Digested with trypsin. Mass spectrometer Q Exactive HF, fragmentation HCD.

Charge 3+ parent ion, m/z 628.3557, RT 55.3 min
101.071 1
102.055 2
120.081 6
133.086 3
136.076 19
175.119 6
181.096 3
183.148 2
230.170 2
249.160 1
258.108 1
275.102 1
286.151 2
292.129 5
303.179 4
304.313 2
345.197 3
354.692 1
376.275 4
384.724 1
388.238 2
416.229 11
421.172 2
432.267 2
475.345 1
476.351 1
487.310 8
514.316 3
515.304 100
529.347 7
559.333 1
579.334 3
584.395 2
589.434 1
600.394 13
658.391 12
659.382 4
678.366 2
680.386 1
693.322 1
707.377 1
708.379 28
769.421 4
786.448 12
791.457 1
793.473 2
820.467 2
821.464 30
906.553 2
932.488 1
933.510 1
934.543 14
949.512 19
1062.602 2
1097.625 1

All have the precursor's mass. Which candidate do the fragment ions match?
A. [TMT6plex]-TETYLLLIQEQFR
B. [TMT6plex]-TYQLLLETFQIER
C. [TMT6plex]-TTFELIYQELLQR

C fits best.

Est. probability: 0.99
Ion assignments:
175.119 y1 +R
303.179 y2 +Q
529.347 y4 +LL
658.391 y5 +E
786.448 y6 +Q
949.512 y7 +Y
1062.602 y8 +I
432.267 b2 +[TMT6plex]-TT
579.334 b3 +F
708.379 b4 +E
821.464 b5 +L
934.543 b6 +I
286.151 y2-NH3
769.421 y6-NH3
384.724 y6-H2O++
932.488 y7-NH3
680.386 a4
793.473 a5
906.553 a6
258.108 int QE
292.129 int YQ
421.172 int YQE
101.071 immonium Q
102.055 immonium E
120.081 immonium F
136.076 immonium Y
230.170 intact tag